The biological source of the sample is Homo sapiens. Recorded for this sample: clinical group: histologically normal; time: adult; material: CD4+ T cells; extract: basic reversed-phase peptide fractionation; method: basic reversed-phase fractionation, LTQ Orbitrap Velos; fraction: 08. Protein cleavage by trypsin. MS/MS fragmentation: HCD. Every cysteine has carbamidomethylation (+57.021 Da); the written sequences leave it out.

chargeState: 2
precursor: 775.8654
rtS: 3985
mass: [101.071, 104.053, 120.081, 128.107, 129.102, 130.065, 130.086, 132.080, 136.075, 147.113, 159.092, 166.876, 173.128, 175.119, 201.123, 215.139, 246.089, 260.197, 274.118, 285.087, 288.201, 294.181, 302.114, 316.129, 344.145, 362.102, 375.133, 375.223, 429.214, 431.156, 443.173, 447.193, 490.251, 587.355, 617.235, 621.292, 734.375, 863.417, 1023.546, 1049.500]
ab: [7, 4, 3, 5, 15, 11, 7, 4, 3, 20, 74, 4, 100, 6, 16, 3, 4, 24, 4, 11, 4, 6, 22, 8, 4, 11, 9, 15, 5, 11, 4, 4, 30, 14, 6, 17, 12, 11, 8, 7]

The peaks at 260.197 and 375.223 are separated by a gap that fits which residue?
gap=115.026; residue=aspartate (D); residue mass=115.027

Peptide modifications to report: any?
Yes; deamidation on N9.

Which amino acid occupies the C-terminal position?
Lysine, K.

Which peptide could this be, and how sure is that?
TVWDWELMN(deam)DIK, probability 99%

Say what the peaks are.
m/z 173.128: a2
m/z 159.092: immonium W
m/z 490.251: y4
m/z 260.197: y2
m/z 302.114: WD internal
m/z 147.113: y1
m/z 621.292: y5
m/z 201.123: b2
m/z 375.223: y3
m/z 129.102: y1-H2O
m/z 734.375: y6
m/z 431.156: DWE internal
m/z 863.417: y7
m/z 362.102: MN(deam)D internal
m/z 316.129: WE internal
m/z 130.086: y1-NH3
m/z 1049.500: y8
m/z 617.235: WDWE internal
m/z 429.214: WEL internal
m/z 274.118: WD-CO internal
m/z 104.053: immonium M
m/z 344.145: N(deam)DI internal

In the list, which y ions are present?
y1, y2, y3, y4, y5, y6, y7 and y8.

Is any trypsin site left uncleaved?
No site was missed.